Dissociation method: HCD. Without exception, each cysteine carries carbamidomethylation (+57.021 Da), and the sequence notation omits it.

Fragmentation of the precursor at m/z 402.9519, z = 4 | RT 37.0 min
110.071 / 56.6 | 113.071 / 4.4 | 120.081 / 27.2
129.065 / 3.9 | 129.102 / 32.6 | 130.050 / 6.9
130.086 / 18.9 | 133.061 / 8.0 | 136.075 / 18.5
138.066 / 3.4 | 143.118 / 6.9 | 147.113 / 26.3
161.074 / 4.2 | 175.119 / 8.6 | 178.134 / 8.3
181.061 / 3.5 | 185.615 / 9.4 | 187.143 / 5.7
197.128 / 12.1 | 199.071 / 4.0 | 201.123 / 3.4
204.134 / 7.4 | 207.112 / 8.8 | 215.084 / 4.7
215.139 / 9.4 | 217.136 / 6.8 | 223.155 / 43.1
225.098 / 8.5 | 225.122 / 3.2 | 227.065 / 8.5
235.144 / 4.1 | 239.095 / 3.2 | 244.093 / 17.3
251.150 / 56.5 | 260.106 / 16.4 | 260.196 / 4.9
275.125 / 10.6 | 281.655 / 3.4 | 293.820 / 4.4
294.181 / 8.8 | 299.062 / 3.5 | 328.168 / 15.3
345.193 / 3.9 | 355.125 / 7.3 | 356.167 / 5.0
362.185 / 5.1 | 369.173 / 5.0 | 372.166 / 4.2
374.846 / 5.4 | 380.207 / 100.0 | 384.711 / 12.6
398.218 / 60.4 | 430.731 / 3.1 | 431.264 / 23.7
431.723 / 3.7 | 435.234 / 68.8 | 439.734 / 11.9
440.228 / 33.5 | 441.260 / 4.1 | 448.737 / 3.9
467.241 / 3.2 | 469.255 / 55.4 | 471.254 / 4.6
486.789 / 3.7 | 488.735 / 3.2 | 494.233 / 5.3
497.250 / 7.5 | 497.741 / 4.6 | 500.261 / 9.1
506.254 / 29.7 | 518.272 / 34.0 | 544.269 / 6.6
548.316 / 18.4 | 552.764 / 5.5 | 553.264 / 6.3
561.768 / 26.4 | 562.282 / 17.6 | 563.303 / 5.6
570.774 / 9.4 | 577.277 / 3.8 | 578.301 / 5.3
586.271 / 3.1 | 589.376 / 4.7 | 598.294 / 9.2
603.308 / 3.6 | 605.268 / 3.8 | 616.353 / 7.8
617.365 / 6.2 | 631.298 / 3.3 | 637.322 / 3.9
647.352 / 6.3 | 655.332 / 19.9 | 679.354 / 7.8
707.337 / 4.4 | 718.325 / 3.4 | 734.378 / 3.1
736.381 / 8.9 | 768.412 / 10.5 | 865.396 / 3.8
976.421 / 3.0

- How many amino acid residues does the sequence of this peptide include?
  Number of residues: 13.

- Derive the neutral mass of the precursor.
  Neutral mass: 1607.778 Da; formula: (m/z − 1.00728) × 4.

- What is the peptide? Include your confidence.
    HIFAEDQLHHSFK (99%)

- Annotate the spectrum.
  110.071 immonium H | 120.081 immonium F | 129.102 y1-H2O+ | 130.086 y1-NH3+ | 147.113 y1+ | 223.155 a2+ | 225.098 internal HS | 244.093 internal DQ | 251.150 b2+ | 275.125 internal HH | 294.181 y2+ | 328.168 y5++ | 372.166 internal HSF | 380.207 b3-H2O+ | 384.711 y6++ | 398.218 b3+ | 439.734 y7-H2O++ | 440.228 y7-NH3++ | 441.260 a4+ | 448.737 y7++ | 469.255 b4+ | 494.233 internal DQLH | 497.250 y8-H2O++ | 497.741 y8-NH3++ | 500.261 y4-H2O+ | 506.254 y8++ | 518.272 y4+ | 561.768 y9-H2O++ | 570.774 y9++ | 598.294 b5+ | 637.322 y5-H2O+ | 655.332 y5+ | 768.412 y6+

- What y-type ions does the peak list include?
  y1, y2, y4, y5, y6, y7, y8 and y9.

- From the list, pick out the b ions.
  b2, b3, b4 and b5.